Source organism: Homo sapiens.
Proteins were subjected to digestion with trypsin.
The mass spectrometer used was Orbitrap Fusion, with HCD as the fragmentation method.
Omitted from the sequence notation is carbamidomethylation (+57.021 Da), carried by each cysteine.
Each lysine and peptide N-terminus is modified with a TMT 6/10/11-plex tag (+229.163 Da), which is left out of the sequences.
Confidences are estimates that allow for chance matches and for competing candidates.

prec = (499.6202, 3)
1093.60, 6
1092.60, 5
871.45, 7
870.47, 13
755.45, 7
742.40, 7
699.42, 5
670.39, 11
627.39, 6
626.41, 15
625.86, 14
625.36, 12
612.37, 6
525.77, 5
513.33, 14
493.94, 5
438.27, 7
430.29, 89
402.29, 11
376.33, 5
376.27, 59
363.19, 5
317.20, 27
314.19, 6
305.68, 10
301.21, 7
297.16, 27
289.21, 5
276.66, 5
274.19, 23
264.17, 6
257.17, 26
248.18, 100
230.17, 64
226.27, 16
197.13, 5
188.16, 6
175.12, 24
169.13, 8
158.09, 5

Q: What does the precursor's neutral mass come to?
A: 1495.839 Da = 3 × (m/z − 1.00728).

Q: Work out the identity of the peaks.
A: 376.27 [y1], 513.33 [y2], 257.17 [y2²⁺], 314.19 [y3²⁺], 742.40 [y4], 317.20 [b1], 430.29 [b2], 626.41 [b4], 755.45 [b5], 870.47 [b6], 305.68 [y3-NH3²⁺], 363.19 [y4-NH3²⁺], 525.77 [y7-NH3²⁺], 289.21 [a1], 402.29 [a2], 493.94 [parent-NH3³⁺], 169.13 [int(PV-CO)], 197.13 [int(PV)], 230.17 [whole tag]

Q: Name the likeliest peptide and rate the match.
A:
1. SIPVEDNHK (99%)

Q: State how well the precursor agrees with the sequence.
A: -0.8 ppm, based on a calculated m/z of 499.6206.

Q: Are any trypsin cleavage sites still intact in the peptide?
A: Missed sites: 0.